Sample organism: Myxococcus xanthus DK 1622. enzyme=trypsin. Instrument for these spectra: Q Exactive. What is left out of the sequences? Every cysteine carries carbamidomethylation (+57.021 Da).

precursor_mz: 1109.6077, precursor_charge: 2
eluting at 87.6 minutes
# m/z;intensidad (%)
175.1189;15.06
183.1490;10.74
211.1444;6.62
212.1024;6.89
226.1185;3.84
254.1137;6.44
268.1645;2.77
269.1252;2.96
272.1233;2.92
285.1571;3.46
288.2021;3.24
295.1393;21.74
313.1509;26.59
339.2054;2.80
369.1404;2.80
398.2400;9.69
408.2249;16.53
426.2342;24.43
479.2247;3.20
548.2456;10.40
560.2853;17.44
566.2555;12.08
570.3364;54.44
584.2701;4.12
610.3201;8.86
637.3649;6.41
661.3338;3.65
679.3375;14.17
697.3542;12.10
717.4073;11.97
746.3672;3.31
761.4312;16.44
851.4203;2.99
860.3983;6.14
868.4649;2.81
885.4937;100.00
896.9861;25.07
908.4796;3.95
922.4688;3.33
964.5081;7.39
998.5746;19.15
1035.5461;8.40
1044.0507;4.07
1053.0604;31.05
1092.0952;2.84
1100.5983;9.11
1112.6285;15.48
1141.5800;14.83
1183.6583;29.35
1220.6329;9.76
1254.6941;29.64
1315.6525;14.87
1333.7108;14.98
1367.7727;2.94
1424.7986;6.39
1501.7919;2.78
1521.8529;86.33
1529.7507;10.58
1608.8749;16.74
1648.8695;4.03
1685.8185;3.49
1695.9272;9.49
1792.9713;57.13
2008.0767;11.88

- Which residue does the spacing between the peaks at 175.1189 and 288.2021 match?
  The peaks are 113.0832 apart, matching leucine or isoleucine (L/I) with residue mass 113.0841.

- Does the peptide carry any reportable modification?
  Negative.

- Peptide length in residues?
  It contains 23 residues.

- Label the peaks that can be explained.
  * 175.1189 = y1 +R
* 288.2021 = y2 +L
* 570.3364 = y5 +PAN
* 717.4073 = y6 +F
* 885.4937 = y8 +PA
* 998.5746 = y9 +L
* 1112.6285 = y10 +N
* 1183.6583 = y11 +A
* 1254.6941 = y12 +A
* 1367.7727 = y13 +L
* 1424.7986 = y14 +G
* 1521.8529 = y15 +P
* 761.4312 = y15++
* 1608.8749 = y16 +S
* 1695.9272 = y17 +S
* 1792.9713 = y18 +P
* 896.9861 = y18++
* 2008.0767 = y21 +GGT
* 1053.0604 = y22++ +P
* 211.1444 = b2 +IP
* 268.1645 = b3 +G
* 426.2342 = b5 +GT
* 610.3201 = b7 +PS
* 697.3542 = b8 +S
* 851.4203 = b10 +PG
* 964.5081 = b11 +L
* 1035.5461 = b12 +A
* 1220.6329 = b14 +AN
* 1333.7108 = b15 +L
* 1501.7919 = b17 +PA
* 1648.8695 = b18 +F
* 868.4649 = y8-NH3
* 1044.0507 = y22-H2O++
* 408.2249 = b5-H2O
* 679.3375 = b8-H2O
* 183.1490 = a2
* 398.2400 = a5
* 1100.5983 = precursor-H2O++
* 212.1024 = int(PGG)
* 313.1509 = int(PGGT)
* 339.2054 = int(PGLA)

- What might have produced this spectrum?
  IPGGTPSSPGLAANLPAFPANLR (confidence 99%)
Likely also present: EAADFGVDVSSPAINWPNAMK, charge 2, m/z 1110.03; its peaks: b3 272.1233, y5 560.2853, y6 746.3672, y10 1141.5800, y12 1315.6525, y14 1529.7507